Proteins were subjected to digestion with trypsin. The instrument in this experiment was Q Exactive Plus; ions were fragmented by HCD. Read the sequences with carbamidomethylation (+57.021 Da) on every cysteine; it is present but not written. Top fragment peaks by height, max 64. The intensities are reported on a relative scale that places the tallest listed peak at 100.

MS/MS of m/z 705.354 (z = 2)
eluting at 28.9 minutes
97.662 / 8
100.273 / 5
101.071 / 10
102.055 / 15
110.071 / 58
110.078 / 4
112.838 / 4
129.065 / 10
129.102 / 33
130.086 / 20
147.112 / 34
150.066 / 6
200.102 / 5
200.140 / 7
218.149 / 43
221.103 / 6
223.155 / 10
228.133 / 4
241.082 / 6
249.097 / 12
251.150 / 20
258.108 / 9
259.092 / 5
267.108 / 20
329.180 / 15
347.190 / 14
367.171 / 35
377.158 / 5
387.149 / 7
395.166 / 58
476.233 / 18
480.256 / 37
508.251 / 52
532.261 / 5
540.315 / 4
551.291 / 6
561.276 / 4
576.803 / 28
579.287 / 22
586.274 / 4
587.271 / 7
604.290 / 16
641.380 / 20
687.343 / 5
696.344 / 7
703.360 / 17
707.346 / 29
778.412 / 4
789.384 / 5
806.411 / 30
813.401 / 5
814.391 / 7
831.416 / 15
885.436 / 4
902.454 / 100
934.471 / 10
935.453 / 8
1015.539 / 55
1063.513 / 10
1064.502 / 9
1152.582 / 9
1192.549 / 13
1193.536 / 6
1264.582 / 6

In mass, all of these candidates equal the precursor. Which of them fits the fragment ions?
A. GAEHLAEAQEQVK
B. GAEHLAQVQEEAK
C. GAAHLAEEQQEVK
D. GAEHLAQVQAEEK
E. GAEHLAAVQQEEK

Answer: B

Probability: 99%
Marked peaks: 101.071 a2, 102.055 immonium E, 110.071 immonium H, 129.065 b2, 129.102 y1-H2O, 130.086 y1-NH3, 147.112 y1, 200.102 internal AQ, 200.140 y2-H2O, 218.149 y2, 223.155 internal HL-CO, 228.133 internal QV, 241.082 internal EE-H2O, 249.097 internal EH-H2O, 251.150 internal HL, 258.108 b3, 259.092 internal EE, 267.108 internal EH, 329.180 y3-H2O, 347.190 y3, 367.171 a4, 377.158 b4-H2O, 387.149 internal QEE, 395.166 b4, 476.233 y4, 480.256 a5, 508.251 b5, 532.261 b10 2+, 551.291 a6, 561.276 b6-H2O, 576.803 y10 2+, 579.287 b6, 587.271 y5-NH3, 604.290 y5, 696.344 prec-H2O 2+, 703.360 y6, 707.346 b7, 778.412 a8, 789.384 b8-NH3, 806.411 b8, 813.401 y7-H2O, 814.391 y7-NH3, 831.416 y7, 885.436 y8-NH3, 902.454 y8, 934.471 b9, 1015.539 y9, 1063.513 b10, 1192.549 b11